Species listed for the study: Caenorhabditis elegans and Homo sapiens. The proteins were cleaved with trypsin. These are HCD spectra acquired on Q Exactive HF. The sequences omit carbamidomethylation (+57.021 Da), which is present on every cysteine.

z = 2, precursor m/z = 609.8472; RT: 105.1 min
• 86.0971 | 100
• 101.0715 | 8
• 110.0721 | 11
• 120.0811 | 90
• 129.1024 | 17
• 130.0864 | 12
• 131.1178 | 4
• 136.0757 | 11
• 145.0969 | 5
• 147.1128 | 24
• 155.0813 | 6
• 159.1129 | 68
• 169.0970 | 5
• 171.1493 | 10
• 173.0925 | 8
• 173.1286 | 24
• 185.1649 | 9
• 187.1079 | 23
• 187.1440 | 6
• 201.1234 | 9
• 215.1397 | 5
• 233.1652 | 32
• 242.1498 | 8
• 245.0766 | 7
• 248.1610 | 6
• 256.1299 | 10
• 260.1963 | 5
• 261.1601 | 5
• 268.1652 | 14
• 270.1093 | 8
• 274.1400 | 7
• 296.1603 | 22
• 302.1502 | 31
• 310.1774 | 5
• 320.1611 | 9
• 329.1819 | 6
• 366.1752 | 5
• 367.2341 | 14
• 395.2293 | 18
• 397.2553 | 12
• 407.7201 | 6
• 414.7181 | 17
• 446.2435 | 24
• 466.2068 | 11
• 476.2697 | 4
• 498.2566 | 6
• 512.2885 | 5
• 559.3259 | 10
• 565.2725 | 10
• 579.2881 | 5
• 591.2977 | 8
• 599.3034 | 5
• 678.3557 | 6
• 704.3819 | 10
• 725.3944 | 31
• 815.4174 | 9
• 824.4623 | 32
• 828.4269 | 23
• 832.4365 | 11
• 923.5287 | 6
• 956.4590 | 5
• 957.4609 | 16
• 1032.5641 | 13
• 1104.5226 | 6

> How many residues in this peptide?
11 residues long.

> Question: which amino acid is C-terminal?
Lysine (K).

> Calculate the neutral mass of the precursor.
Taking the proton mass 1.00728 off the m/z and then multiplying by 2 gives 1217.680 Da.

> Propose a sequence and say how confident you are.
[-17.0265]-QAIVVNVDHIK 99%

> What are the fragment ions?
86.0971 L/I immonium
101.0715 Q immonium
110.0721 H immonium
129.1024 y1-H2O
130.0864 y1-NH3
147.1128 y1
155.0813 a2
260.1963 y2
268.1652 a3
296.1603 b3
366.1752 internal DHI
367.2341 a4
395.2293 b4
397.2553 y3
466.2068 internal NVDH
725.3944 y6
824.4623 y7
923.5287 y8
Probable second peptide in the scan: SVSIQLDDITK [z=2] - b2 187.1079, y2 248.1610, b3 274.1400, y4 476.2697, y5 591.2977, y6 704.3819, y7 832.4365, y9 1032.5641